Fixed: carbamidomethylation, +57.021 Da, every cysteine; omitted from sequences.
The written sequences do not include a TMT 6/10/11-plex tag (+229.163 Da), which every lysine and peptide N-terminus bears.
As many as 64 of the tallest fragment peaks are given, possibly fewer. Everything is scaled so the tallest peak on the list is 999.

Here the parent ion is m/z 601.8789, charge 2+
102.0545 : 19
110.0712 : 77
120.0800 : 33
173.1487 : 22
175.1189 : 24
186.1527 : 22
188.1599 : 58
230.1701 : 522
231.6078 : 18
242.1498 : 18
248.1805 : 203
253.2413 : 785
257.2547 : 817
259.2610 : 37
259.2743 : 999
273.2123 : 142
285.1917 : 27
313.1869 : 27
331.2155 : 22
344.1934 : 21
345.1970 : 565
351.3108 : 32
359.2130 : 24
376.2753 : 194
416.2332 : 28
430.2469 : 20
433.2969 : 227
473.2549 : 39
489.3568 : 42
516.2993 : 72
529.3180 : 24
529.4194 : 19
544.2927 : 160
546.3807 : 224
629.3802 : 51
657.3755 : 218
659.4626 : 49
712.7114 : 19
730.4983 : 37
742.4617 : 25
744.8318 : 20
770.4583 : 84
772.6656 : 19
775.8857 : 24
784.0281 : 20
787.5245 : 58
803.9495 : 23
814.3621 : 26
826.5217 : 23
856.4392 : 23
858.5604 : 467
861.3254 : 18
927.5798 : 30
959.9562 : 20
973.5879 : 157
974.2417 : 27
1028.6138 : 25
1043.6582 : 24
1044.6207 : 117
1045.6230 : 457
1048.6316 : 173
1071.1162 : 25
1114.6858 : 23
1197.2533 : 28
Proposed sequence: N[Deamidated]AGAIIGK
Match probability: 98%
Mods: deamidation on N1
Formula: C48[13C]8H97N11[15N]2O15
Theoretical neutral mass: 1201.7436 Da
Mass error: -0.3 ppm
Intensity explained: 39%
Backbone bonds with an ion: 7 of 7
Interpreted peaks: 230.17 tag ion, 242.15 internal-GAI, 313.19 internal-AGAI, 345.20 b1, 376.28 y1, 416.23 b2, 433.30 y2, 473.25 b3, 516.30 a4, 544.29 b4, 546.38 y3, 629.38 a5, 657.38 b5, 659.46 y4, 730.50 y5, 742.46 a6, 770.46 b6, 787.52 y6, 858.56 y7

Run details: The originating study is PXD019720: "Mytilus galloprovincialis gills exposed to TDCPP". Organism: Mytilus galloprovincialis. Gill proteins extracted in urea/thiourea/CHAPS, pooled (4 gills), acetone-precipitated, reduced, alkylated, trypsin-digested, TMT6plex-labelled, high-pH reversed-phase fractionated (8 fractions); nanoLC-MS/MS on an LTQ Orbitrap Elite. Experimental condition: run type: fraction series; material: gills; mixed conditions: control, solvent control (acetone) and TDCPP 10 µg/L at 7 and 28 days; extract: high pH reversed-phase peptide fraction; fraction: fraction 5. The protease here was trypsin. Spectra were acquired on LTQ Orbitrap Elite.